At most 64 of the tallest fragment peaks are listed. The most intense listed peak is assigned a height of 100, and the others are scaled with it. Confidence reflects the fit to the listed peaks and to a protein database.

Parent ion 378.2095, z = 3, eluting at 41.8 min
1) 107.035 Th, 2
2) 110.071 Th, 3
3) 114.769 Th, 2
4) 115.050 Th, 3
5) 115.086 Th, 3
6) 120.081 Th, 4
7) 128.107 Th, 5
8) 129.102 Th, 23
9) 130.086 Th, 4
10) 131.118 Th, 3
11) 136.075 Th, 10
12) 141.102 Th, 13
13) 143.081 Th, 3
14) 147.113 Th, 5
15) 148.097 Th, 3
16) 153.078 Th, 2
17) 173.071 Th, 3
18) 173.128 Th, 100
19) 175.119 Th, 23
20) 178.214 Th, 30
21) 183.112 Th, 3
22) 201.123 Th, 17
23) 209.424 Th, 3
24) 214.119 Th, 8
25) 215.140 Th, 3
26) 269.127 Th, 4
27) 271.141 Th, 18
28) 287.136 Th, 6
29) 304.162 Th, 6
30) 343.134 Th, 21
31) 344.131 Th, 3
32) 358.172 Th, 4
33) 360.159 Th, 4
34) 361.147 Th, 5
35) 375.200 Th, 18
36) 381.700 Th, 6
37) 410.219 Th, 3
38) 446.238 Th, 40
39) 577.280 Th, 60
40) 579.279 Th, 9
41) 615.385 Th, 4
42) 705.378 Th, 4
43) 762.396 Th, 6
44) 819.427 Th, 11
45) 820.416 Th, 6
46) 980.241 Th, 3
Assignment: TVLK[GG]MAAER [high]
Modified residues: a diglycine remnant of ubiquitin on K4
Chemical formula: C47H85N15O15S
Mass error: -0.3 ppm
Explained intensity: 57%
Cleavages seen: 7 of 8
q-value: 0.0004
Protein's organism: Homo sapiens
Neutral mass: 1131.607 Da
Residues whose order the peaks leave open: T1-V2
Assignments:
ion	m/z
a2+	173.128
y5+	577.280
y4+	446.238
y1+	175.119
y3+	375.200
b2+	201.123
y6+	819.427
y2+	304.162
y2-NH3+	287.136
y3-NH3+	358.172
internal AA	143.081
b2-H2O+	183.112
y6++	410.219
internal AA-CO	115.086

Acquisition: The sample originates from Homo sapiens. Proteins were subjected to digestion with trypsin. The peptide ions were fragmented by HCD; the mass spectrometer was Orbitrap Fusion Lumos.